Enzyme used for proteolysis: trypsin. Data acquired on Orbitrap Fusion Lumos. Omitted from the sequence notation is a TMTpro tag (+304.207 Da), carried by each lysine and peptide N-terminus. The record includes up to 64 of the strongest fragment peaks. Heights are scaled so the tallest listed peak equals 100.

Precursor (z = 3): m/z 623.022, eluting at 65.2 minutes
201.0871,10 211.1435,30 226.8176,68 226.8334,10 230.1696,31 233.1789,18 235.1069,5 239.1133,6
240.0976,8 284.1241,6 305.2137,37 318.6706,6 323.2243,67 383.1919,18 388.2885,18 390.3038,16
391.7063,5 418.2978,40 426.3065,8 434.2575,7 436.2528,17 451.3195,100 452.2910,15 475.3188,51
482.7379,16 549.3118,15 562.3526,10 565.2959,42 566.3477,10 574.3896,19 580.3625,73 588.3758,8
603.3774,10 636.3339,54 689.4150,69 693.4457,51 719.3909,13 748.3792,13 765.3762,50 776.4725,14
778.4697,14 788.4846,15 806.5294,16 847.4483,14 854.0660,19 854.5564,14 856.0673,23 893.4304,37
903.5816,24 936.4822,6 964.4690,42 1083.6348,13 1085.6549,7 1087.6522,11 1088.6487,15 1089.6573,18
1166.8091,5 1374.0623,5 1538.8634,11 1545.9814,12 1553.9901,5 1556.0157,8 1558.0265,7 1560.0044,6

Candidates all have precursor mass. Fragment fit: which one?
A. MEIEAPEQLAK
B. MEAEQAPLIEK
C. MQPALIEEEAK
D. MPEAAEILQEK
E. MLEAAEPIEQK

B. Series b and y, matched ions: 3 for A, 12 for B, 2 for C, 3 for D and 2 for E.

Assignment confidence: very strong, 99%
Marked peaks: 305.2137 cleaved tag; 436.2528 b1+; 451.3195 y1+; 452.2910 y5++; 562.3526 y2-H2O+; 565.2959 b2+; 580.3625 y2+; 636.3339 b3+; 693.4457 y3+; 765.3762 b4+; 806.5294 y4+; 893.4304 b5+; 903.5816 y5+; 936.4822 a6+; 964.4690 b6+; 1085.6549 y7-NH3+